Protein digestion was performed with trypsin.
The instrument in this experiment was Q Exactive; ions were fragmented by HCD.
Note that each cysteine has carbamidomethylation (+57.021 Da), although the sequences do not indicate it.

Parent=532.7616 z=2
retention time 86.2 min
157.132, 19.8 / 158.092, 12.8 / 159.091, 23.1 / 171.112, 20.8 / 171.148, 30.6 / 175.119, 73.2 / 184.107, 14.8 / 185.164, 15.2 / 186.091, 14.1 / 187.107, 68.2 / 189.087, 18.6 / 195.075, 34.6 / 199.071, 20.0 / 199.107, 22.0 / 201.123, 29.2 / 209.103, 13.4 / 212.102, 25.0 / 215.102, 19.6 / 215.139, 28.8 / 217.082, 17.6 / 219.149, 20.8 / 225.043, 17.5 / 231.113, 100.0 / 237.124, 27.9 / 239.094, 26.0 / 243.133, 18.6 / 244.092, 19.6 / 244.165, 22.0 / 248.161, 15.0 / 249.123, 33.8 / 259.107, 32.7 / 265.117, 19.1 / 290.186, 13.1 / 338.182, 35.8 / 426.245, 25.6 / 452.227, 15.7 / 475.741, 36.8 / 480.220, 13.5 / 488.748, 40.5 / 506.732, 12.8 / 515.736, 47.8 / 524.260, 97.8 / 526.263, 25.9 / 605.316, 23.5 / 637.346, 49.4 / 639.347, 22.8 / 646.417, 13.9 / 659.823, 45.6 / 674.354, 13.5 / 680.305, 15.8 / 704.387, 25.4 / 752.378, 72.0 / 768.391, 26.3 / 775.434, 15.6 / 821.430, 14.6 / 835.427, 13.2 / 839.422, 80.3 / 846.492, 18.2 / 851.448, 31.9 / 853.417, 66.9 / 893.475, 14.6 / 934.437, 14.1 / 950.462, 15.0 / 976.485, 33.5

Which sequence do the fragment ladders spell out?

Precursor m/z = 532.7616, charge = 2+, neutral mass = 1063.509 Da.

We read the y series from the C-terminus, starting from water plus a proton (19.018):
y1 175.119: +156.101 = R
y2 338.182: +163.063 = Y
y3 524.260: +186.078 = W
y4 637.346: +113.086 = L/I
y5 752.378: +115.032 = D
y6 853.417: +101.039 = T
y7 950.462: +97.045 = P
Gap between the last y ion and the whole peptide (MH+): 114.05 = N

We match the spectrum to NPTDIWYR, calculated mass 1063.509 Da. Caveat: nothing in these steps tells L from I.

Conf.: near certain
Peak identities:
158.092,y1-NH3
159.091,imm. W
175.119,y1
184.107,a2
195.075,b2-NH3
212.102,b2
338.182,y2
475.741,y7²⁺
524.260,y3
637.346,y4
752.378,y5
853.417,y6
950.462,y7
Another precursor seems to contribute: EFGGEVHAEISYTR/3 at m/z 532.25, with y4 526.263, y5 639.347, y6 768.391, y7 839.422, y8 976.485